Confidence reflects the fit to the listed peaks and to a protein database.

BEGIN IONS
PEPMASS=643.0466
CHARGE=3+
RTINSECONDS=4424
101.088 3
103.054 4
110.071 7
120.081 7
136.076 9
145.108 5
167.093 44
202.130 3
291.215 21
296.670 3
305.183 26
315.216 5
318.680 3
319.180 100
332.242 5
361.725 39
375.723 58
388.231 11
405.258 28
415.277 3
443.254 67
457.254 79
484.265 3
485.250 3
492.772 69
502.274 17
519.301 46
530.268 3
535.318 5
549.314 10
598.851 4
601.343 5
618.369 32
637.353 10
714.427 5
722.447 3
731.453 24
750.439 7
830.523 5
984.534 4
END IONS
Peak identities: 110.07 (immonium H) | 136.08 (immonium Y) | 145.11 (cleaved tag) | 202.13 (b1) | 291.22 (y1) | 315.22 (b2) | 319.18 (b4++) | 375.72 (b5++) | 388.23 (y2-NH3) | 405.26 (y2) | 415.28 (a3) | 457.25 (b6++) | 484.27 (b7-NH3++) | 492.77 (b7++) | 502.27 (y3-NH3) | 519.30 (y3) | 549.31 (b8++) | 598.85 (b9++) | 601.34 (y4-NH3) | 618.37 (y4) | 637.35 (b4) | 714.43 (y5-NH3) | 722.45 (a5) | 731.45 (y5) | 750.44 (b5) | 830.52 (y6) | 984.53 (b7)
Sequence: (+144.10)-GLQH(+57.02)LYALVLVNNK(+144.10)
ID confidence: favoured
Close rivals: nothing close
Precursor neutral mass: 1926.118 Da

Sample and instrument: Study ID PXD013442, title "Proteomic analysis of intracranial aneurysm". Organism(s): Homo sapiens. The sample: material: brain vessel tissue; groups in itraq mix: control and three intracranial aneurysm subgroups (pooled). Protein cleavage by trypsin. Note that the data were acquired on LTQ Orbitrap with HCD fragmentation.